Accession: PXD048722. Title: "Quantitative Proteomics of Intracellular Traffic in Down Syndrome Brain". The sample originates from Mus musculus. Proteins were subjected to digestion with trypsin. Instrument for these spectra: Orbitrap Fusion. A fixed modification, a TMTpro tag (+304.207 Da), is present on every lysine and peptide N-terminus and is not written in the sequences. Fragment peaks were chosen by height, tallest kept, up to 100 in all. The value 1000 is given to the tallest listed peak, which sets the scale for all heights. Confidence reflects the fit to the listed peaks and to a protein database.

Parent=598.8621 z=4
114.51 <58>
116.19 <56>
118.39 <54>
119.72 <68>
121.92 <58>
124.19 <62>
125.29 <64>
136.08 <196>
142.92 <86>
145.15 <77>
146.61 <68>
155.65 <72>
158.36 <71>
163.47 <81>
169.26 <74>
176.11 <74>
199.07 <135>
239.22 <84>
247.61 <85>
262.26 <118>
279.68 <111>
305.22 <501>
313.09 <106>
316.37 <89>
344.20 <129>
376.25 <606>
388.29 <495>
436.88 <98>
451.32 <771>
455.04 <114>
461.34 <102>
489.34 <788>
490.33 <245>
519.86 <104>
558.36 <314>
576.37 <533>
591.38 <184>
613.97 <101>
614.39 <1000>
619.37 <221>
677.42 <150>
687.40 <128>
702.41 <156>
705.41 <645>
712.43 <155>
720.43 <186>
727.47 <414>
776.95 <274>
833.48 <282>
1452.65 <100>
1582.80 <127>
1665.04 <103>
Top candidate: AISEQTGKELLYK - very strong
Modified residues: only the fixed ones; Share of listed intensity explained: 70%; Protein's organism: Mus musculus; Observed mass: 2391.419 Da
Assigned peaks: 451.32 y1, 614.39 y2, 727.47 y3, 376.25 b1, 489.34 b2, 576.37 b3, 705.41 b4, 833.48 b5, 712.43 b8^2+, 776.95 b9^2+, 558.36 b3-18, 687.40 b4-18, 461.34 a2, 677.42 a4, 490.33 int(GK), 591.38 int(TGK), 619.37 int(GKE), 720.43 int(TGKE), 136.08 imm(Y), 305.22 whole tag